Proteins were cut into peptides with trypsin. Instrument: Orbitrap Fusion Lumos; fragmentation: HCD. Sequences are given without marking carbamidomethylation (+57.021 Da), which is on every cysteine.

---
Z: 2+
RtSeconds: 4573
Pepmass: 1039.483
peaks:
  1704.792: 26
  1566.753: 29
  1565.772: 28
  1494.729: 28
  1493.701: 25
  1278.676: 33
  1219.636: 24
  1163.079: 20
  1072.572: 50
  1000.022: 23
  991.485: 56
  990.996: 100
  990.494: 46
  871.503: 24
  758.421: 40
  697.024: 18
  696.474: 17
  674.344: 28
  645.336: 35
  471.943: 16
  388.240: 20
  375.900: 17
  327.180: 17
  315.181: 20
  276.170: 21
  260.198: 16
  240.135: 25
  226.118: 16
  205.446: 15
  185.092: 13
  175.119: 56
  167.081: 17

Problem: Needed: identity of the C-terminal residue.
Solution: Arginine (R).

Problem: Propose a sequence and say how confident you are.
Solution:
  KFS(+79.97)AACNFSNILVNQER - 99%

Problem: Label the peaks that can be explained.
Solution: 990.996 -> p-H3PO4++ isotope | 175.119 -> y1 | 1072.572 -> y9 | 990.494 -> p-H3PO4++ | 758.421 -> y6 | 645.336 -> y5 | 1704.792 -> y15-H3PO4 | 1493.701 -> y12 | 871.503 -> y7 | 1219.636 -> y10 | 276.170 -> b2

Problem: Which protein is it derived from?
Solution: Endonuclease/exonuclease/phosphatase family domain-containing protein 1 (Eepd1, Q3TGW2), residues 23 to 39.

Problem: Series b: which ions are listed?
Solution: b2.